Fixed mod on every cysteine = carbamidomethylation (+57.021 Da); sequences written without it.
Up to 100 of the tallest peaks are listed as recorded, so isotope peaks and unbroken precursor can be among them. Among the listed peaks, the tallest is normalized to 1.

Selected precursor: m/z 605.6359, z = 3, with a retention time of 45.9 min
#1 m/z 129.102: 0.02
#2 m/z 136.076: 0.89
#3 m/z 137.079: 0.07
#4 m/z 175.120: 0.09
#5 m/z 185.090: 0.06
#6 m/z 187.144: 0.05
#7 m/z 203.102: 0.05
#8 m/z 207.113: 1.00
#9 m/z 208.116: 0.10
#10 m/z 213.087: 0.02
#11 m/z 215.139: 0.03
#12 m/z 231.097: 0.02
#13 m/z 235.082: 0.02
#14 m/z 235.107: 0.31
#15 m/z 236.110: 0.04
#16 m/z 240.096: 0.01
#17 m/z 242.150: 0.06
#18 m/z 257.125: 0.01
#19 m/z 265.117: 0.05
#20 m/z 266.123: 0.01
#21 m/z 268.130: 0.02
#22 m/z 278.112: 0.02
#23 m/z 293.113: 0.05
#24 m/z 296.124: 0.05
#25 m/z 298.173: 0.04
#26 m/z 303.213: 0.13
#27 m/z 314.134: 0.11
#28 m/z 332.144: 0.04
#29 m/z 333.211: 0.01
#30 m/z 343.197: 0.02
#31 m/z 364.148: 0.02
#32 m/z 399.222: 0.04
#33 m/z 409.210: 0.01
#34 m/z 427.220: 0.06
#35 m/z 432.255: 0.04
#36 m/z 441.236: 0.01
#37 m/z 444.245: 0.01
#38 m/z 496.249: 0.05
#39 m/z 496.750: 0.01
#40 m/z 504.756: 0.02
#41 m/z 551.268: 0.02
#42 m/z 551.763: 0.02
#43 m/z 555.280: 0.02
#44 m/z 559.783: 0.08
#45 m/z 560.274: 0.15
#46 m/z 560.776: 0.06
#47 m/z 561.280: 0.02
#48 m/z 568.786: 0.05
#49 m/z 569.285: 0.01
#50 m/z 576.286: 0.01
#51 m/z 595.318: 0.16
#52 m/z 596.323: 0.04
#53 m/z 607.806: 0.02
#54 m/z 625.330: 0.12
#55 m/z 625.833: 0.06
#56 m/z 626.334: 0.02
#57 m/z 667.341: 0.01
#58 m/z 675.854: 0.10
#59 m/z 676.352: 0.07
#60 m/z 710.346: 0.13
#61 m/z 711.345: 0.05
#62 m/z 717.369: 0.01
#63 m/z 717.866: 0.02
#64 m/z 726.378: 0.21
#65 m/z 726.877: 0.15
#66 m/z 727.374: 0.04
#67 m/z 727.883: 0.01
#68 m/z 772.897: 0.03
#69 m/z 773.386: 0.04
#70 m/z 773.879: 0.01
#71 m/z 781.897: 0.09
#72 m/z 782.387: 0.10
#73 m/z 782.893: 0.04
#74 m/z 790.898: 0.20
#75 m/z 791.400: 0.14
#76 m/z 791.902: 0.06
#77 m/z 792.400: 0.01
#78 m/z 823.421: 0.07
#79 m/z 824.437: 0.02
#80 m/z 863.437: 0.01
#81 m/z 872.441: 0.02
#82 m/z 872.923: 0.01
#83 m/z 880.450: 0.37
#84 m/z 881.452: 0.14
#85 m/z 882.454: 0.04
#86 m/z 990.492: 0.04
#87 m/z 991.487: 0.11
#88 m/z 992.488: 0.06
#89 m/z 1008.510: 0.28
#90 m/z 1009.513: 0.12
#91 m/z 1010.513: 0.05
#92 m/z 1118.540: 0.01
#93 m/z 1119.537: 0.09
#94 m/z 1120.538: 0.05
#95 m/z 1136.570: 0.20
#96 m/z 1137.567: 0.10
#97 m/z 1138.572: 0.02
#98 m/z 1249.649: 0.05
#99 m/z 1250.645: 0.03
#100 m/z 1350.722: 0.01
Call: AYETTLQQGLDYEKR - 0.99
Mods: none | Molecular formula: C79H123N21O28 | Calculated mass: 1813.8846 Da | Protein: Probable enoyl-CoA hydratase, mitochondrial (A0A7M7PYG9) | Residues: 250-264 | Neutral mass: 1813.886 Da | Stretches of unproven order: A1-Y2
Peak assignments:
- 207.113: a2
- 136.076: Y immonium
- 880.450: y7
- 235.107: b2
- 1008.510: y8
- 726.378: y12 2+
- 1136.570: y9
- 790.898: y13 2+
- 595.318: y4
- 560.274: y9-NH3 2+
- 726.877: y12 2+ iso1
- 791.400: y13 2+ iso1
- 881.452: y7 iso1
- 303.213: y2
- 710.346: y5
- 1009.513: y8 iso1
- 625.330: y10 2+
- 314.134: ETT-H2O internal
- 991.487: y8-NH3
- 675.854: y11 2+
- 208.116: a2 iso1
- 1137.567: y9 iso1
- 782.387: y13-NH3 2+
- 781.897: y13-H2O 2+
- 1119.537: y9-NH3
- 175.120: y1
- 559.783: y9-H2O 2+
- 823.421: y6
- 137.079: Y immonium iso1
- 676.352: y11 2+ iso1
- 242.150: LQ internal
- 560.776: y9-NH3 2+ iso1
- 791.902: y13 2+ iso2
- 992.488: y8-NH3 iso1
- 625.833: y10 2+ iso1
- 185.090: TT-H2O internal
- 711.345: y5 iso1
- 496.249: y8-NH3 2+
- 1120.538: y9-NH3 iso1
- 265.117: YE-CO internal
- 568.786: y9 2+
- 1249.649: y10
- 187.144: TL-CO internal
- 293.113: YE internal
- 1010.513: y8 iso2
- 203.102: TT internal
- 782.893: y13-NH3 2+ iso1
- 332.144: ETT internal
- 990.492: y8-H2O
- 236.110: b2 iso1
- 727.374: y12 2+ iso2
- 432.255: y3
- 596.323: y4 iso1
- 882.454: y7 iso2
- 1250.645: y10 iso1
- 215.139: TL internal
- 213.087: ET-H2O internal
- 561.280: y9-NH3 2+ iso2
- 626.334: y10 2+ iso2
- 1138.572: y9 iso2
- 504.756: y8 2+
- 717.866: y12-NH3 2+
- 231.097: ET internal
- 343.197: TLQ internal
- 364.148: b3
- 266.123: YE-CO internal iso1
- 257.125: QQ internal
- 667.341: y11-NH3 2+
- 496.750: y8-NH3 2+ iso1
- 569.285: y9 2+ iso1
- 792.400: y13 2+ iso3
- 444.245: TTLQ internal
- 717.369: y12-H2O 2+

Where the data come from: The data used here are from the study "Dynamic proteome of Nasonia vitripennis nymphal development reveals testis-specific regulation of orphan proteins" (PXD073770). The sample is from Nasonia vitripennis. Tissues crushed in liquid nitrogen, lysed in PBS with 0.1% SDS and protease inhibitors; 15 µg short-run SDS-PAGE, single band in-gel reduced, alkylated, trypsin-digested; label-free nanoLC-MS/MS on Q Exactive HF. The digest was prepared with trypsin. MS instrument: Q Exactive HF.